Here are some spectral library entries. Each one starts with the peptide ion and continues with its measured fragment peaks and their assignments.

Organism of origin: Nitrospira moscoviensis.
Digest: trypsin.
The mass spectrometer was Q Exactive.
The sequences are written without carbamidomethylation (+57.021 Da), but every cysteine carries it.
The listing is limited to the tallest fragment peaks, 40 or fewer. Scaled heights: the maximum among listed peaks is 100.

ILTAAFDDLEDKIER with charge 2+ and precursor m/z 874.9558
129.101	15	?
133.065	16	?
133.126	17	?
141.531	15	?
145.096	17	internal TA-CO
173.091	33	internal TA
175.118	49	y1
199.179	78	a2
215.137	20	internal LT
221.733	17	?
227.174	59	b2
244.127	44	internal DK
268.164	29	?
285.281	21	?
301.035	20	?
304.159	20	y2
310.212	43	b3-H2O
329.216	22	?
353.253	19	?
357.214	19	internal DKI
381.249	22	b4-H2O
455.271	20	?
545.340	71	y4
640.314	36	y10(2+)
660.370	23	y5
676.326	23	?
762.373	18	?
771.388	31	y6-H2O
902.491	41	y7
1017.518	39	y8
1132.547	54	y9
1279.615	100	y10
1350.644	73	y11
1351.623	44	?
1421.691	32	y12
1522.735	42	y13
P(correct): 99%

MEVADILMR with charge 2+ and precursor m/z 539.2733
84.081	17	?
86.097	81	immonium L/I
104.053	100	immonium M
120.081	22	?
129.101	16	?
130.086	10	?
149.045	11	?
167.055	51	?
168.055	20	?
169.052	24	?
170.062	12	?
175.118	46	y1
188.073	38	?
201.122	16	?
209.044	10	?
223.063	19	?
233.094	93	a2
261.089	90	b2
286.140	13	internal VAD
299.060	56	?
300.060	68	?
301.005	10	?
301.059	100	?
303.055	15	?
345.978	10	?
346.974	15	?
347.973	11	?
360.026	10	?
362.027	13	?
417.034	16	?
418.031	31	?
419.243	15	y3
482.302	16	?
490.179	10	?
532.325	65	y4
647.344	28	y5
676.345	11	?
718.390	58	y6
817.454	47	y7
946.486	18	y8
P(correct): 99%

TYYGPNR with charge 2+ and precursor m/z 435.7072
62.195	6	?
70.066	57	immonium P
72.081	32	?
72.466	9	?
72.469	26	?
74.061	6	a1
75.258	7	?
84.045	7	?
84.081	20	?
86.097	36	?
98.984	17	?
101.071	13	?
110.071	30	?
112.087	8	immonium R-NH3
115.087	7	?
117.587	6	?
120.081	12	?
129.102	22	?
136.075	100	immonium Y
143.118	11	?
147.112	11	?
158.092	6	y1-NH3
171.113	6	?
175.118	48	y1
178.085	7	?
187.107	29	?
189.112	16	?
193.096	8	?
197.127	7	?
215.138	7	?
220.151	6	?
223.106	7	?
237.122	95	a2
265.117	7	b2
301.024	6	?
386.214	9	y3
443.235	21	y4
557.301	7	?
606.294	39	y5
644.329	9	?
P(correct): 95%